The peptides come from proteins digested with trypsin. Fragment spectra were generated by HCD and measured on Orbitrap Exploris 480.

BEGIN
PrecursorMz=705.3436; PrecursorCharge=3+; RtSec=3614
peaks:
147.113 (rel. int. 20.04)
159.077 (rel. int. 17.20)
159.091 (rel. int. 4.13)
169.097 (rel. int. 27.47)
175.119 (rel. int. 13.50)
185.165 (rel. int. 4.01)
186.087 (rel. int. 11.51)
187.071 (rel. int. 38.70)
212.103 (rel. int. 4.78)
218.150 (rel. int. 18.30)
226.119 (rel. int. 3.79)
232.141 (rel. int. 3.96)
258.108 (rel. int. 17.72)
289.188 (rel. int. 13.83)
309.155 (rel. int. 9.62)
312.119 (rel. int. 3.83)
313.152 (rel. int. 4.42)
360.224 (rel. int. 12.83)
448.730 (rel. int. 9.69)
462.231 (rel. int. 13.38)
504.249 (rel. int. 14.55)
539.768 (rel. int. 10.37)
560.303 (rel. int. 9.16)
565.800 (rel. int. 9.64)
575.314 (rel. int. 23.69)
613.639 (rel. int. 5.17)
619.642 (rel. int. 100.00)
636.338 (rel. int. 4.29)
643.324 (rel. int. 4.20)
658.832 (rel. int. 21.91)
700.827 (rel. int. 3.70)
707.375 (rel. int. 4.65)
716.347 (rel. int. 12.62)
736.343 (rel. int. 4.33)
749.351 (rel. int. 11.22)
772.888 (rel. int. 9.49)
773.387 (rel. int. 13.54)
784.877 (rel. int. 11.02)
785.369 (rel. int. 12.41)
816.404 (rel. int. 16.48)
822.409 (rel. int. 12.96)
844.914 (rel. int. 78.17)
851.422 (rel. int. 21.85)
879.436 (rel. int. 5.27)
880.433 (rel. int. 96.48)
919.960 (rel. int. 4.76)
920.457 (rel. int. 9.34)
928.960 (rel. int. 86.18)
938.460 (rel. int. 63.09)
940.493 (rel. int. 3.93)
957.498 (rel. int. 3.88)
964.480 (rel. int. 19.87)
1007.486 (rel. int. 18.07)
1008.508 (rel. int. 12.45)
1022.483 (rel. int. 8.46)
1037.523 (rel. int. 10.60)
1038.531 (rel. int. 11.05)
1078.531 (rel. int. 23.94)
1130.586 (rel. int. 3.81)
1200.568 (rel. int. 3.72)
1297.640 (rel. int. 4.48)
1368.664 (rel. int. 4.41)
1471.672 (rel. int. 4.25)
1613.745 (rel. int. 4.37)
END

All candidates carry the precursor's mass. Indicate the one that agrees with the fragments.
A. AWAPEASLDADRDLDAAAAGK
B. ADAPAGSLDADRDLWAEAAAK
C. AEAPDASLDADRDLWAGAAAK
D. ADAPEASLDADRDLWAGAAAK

ADAPAGSLDADRDLWAEAAAK, choice B.

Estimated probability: 99%
Ions assigned:
- y18+++, 619.642
- y17++, 880.433
- y18++, 928.960
- y16++, 844.914
- b2, 187.071
- AP internal, 169.097
- y12++, 658.832
- y1, 147.113
- y19++, 964.480
- y2, 218.150
- b3, 258.108
- a2, 159.077
- y15++, 816.404
- y3, 289.188
- y14++ M+1, 773.387
- y4, 360.224
- y13++, 716.347
- y10++, 565.800
- y14++, 772.888
- y18-H2O++ M+1, 920.457
- y6, 560.303
- y18-H2O++, 919.960
- PAGS internal, 313.152
- y19+++, 643.324
- immonium W, 159.091
- y10, 1130.586
- PAG internal, 226.119
Further peaks fit a co-eluting peptide: ANISHLADGQAVSFEIETGR, charge 3, m/z 705.69; its peaks: y1 175.119, b2 186.087, y2 232.141, y4 462.231, y5 575.314, b8 822.409, y7 851.422, b9 879.436, y8 938.460, b10 1007.486, y9 1037.523, b11 1078.531